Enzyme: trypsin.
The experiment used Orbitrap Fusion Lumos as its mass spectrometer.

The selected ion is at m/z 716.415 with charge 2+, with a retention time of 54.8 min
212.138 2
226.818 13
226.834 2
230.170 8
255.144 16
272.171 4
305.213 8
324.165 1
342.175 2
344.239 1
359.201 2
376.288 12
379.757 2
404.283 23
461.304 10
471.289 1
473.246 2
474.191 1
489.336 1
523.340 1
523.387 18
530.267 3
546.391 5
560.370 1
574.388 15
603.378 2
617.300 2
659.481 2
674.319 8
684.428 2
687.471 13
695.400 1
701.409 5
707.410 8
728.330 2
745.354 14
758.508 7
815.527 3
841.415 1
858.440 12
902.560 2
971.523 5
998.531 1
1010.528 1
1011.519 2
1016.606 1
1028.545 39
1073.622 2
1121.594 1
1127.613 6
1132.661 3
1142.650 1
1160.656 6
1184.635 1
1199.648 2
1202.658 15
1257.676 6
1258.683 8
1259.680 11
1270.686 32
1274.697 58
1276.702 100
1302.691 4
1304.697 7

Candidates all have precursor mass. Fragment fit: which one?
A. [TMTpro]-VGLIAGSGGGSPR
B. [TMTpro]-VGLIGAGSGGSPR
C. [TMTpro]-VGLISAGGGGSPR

Answer: A ([TMTpro]-VGLIAGSGGGSPR).

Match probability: 99%
Assignments: 255.144 -> y2-NH3 | 272.171 -> y2 | 305.213 -> whole tag | 342.175 -> y3-NH3 | 359.201 -> y3 | 376.288 -> a1 | 404.283 -> b1 | 461.304 -> b2 | 473.246 -> y5 | 530.267 -> y6 | 546.391 -> a3 | 574.388 -> b3 | 617.300 -> y7 | 659.481 -> a4 | 674.319 -> y8 | 687.471 -> b4 | 707.410 -> p-H2O^2 | 728.330 -> y9-NH3 | 745.354 -> y9 | 758.508 -> b5 | 815.527 -> b6 | 841.415 -> y10-NH3 | 858.440 -> y10 | 902.560 -> b7 | 971.523 -> y11 | 1010.528 -> y12-H2O | 1011.519 -> y12-NH3 | 1016.606 -> b9 | 1028.545 -> y12 | 1073.622 -> b10 | 1132.661 -> a11 | 1142.650 -> b11-H2O | 1160.656 -> b11